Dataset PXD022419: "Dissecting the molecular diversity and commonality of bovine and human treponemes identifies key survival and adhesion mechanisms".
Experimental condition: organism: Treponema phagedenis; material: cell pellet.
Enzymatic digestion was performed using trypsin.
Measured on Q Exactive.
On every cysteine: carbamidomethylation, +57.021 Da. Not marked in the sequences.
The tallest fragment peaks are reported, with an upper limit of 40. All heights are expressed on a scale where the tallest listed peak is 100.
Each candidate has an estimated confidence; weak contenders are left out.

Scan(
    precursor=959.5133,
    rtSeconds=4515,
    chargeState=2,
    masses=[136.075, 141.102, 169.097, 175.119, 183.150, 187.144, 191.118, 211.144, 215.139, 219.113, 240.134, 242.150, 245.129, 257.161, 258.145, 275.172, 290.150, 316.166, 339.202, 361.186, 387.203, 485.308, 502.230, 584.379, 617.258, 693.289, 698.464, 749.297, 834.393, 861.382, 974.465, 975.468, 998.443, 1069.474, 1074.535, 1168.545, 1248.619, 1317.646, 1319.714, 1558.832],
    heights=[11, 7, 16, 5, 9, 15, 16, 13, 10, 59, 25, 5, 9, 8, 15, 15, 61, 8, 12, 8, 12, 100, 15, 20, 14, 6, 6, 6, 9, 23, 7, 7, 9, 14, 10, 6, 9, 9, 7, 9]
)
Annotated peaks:
ion	m/z
y2	275.172
y4	485.308
y5	584.379
b2	219.113
b3	290.150
b4	361.186
y2-H2O	257.161
y2-NH3	258.145
a2	191.118
int(AP-CO)	141.102
int(AP)	169.097
int(PL-CO)	183.150
int(PL)	211.144
int(AAP)	240.134
int(LQ)	242.150
int(PLQ)	339.202
int(PAAF)	387.203
int(PAAFD)	502.230
int(PAAFDD)	617.258
Sequence: FAAAPAAFDDMLIVPLQK
Posterior probability: 0.90
Modifications: none
Calculated monoisotopic mass: 1917.0070 Da
Precursor error: +2.6 ppm
Share of listed intensity explained: 69%
Bonds covered: 6 of 17
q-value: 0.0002
Precursor neutral mass: 1917.012 Da